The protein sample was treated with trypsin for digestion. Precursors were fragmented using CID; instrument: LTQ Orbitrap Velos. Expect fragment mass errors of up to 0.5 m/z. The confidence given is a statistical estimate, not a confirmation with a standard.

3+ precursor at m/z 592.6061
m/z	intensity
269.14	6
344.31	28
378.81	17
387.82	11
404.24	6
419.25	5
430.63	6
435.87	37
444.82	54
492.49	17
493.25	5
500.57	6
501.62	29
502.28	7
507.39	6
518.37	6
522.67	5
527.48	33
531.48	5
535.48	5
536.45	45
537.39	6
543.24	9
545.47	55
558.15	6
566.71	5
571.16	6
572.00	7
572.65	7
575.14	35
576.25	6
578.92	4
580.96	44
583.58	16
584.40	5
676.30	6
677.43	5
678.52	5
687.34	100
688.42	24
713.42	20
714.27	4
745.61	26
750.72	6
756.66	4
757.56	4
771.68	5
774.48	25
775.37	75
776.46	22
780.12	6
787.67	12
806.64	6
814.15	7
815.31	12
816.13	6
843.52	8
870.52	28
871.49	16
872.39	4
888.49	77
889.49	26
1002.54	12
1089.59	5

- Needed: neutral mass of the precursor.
  Neutral mass = 3 × (m/z − 1.00728) = 1774.796 Da.

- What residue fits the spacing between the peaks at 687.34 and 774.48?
  The spacing comes out at 87.14. That corresponds to serine (S), residue mass 87.03.

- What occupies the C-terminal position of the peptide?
  The residue is lysine (K).

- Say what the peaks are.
  * 687.34 = y6+
* 344.31 = y6++
* 774.48 = y7+
* 387.82 = y7++
* 269.14 = b2+
* 676.30 = b5+
* 775.37 = b6+
* 1002.54 = b8+
* 1089.59 = b9+
* 545.47 = b9++
* 780.12 = b13++
* 815.31 = b14++
* 378.81 = y7-H2O++
* 492.49 = y9-H2O++
* 745.61 = y13-H2O++
* 543.24 = b4-H2O+
* 536.45 = b9-H2O++
* 435.87 = b7-H2O++ or y8-H2O++
* 444.82 = y8++ or b7++
* 501.62 = y9++ or b8++
* 870.52 = y8-H2O+ or b7-H2O+
* 888.49 = y8+ or b7+
* 688.42 = y6+ M+1
* 776.46 = b6+ M+1

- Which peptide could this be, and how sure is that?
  {"MHYEDVINSPGEWAK": "99%"}